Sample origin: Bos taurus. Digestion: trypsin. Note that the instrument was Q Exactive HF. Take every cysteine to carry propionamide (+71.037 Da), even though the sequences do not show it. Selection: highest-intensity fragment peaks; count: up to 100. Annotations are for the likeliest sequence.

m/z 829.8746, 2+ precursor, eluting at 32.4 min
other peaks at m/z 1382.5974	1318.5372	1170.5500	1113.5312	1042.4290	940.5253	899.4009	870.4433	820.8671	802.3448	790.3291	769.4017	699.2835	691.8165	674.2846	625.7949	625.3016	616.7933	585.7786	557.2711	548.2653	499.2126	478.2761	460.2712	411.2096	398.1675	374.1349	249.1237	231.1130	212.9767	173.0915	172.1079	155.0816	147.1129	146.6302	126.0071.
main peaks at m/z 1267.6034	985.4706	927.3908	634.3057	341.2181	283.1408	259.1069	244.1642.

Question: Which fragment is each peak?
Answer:
- 147.1129: y(1)+
- 244.1642: y(2)+
- 341.2181: y(3)+
- 478.2761: y(4)+
- 769.4017: y(6)+
- 870.4433: y(7)+
- 985.4706: y(8)+
- 1113.5312: y(9)+
- 557.2711: y(9)++
- 1170.5500: y(10)+
- 585.7786: y(10)++
- 1267.6034: y(11)+
- 634.3057: y(11)++
- 691.8165: y(12)++
- 674.2846: b(6)+
- 1318.5372: b(11)+
- 548.2653: y(9)-H2O++
- 625.3016: y(11)-H2O++
- 625.7949: y(11)-NH3++
- 259.1069: b(2)-H2O+
- 374.1349: b(3)-H2O+
- 699.2835: b(12)-H2O++
- 249.1237: a(2)+
- 820.8671: precursor-H2O++
- 155.0816: internal-PG
- 283.1408: internal-PGQ
- 398.1675: internal-DPGQ
- 499.2126: internal-PGQDT

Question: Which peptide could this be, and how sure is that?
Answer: EFDPGQDTYQHPPK
Match confidence: 99%
Close rivals: -

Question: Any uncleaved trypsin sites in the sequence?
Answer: It has none.

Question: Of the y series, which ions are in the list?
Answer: y1, y2, y3, y4, y6, y7, y8, y9, y10, y11 and y12.